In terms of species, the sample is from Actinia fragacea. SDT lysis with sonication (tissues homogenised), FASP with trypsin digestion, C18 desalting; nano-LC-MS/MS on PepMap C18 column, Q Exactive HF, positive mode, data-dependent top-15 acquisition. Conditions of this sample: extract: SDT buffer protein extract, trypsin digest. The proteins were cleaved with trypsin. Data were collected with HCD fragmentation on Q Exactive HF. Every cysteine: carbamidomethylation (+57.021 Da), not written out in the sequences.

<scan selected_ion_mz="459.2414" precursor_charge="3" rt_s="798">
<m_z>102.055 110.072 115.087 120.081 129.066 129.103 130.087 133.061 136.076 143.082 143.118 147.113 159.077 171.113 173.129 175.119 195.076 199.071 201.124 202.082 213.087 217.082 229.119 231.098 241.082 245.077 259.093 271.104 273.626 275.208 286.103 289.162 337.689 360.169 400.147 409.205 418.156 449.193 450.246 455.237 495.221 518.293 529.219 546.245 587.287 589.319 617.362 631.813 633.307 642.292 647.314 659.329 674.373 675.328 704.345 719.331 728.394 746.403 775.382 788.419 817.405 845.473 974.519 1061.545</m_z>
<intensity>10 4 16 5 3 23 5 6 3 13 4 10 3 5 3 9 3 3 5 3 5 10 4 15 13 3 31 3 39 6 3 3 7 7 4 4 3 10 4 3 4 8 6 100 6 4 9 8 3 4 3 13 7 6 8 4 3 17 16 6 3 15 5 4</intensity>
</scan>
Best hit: IGGSSEVEVNEKK (0.99)
Chemical formula: C57H98N16O23
Calculated mass: 1374.6991 Da
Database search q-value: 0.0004
From protein: 60 kDa heat shock protein, mitochondrial-like (LOC116296731, A0A6P8HZE9)
Precursor neutral mass: 1374.702 Da
Residues whose order the peaks leave open: G3-S4, N10-E11
Peak identities:
102.055 immonium E
129.103 y_1-H2O
130.087 y_1-NH3
143.118 a_2
147.113 y_1
171.113 b_2
275.208 y_2
518.293 y_4
617.362 y_5
631.813 y_12 2+
728.394 y_6-H2O
746.403 y_6
845.473 y_7
974.519 y_8
1061.545 y_9